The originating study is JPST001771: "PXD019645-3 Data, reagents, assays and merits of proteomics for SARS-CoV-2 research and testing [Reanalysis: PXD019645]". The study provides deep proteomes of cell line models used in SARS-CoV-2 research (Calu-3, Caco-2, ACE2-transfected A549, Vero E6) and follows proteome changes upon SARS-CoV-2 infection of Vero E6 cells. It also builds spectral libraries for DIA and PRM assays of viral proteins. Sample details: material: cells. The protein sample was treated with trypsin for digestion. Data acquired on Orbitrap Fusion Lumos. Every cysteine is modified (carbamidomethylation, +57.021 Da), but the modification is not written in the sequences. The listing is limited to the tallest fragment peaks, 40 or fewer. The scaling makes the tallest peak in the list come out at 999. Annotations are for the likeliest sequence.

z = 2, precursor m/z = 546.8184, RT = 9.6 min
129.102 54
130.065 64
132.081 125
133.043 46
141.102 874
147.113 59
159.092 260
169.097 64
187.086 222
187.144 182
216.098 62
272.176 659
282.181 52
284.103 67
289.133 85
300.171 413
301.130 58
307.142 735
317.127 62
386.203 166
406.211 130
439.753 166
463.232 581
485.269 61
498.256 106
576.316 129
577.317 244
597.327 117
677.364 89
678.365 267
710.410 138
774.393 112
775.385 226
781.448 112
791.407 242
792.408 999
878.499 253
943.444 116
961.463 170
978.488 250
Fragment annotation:
498.256: y3 +WHR
597.327: y4 +V
710.410: y5 +L
878.499: y7 +PA
439.753: y7^2
187.144: a2
159.092: immonium W
ID: TLPALVWHR
Reliability: 0.99
Not ruled out: none found
PTMs: none
Calculated mass: 1091.6240 Da
Precursor error: -1.6 ppm
Bond coverage: 4 of 8
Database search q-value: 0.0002
Observed mass: 1091.622 Da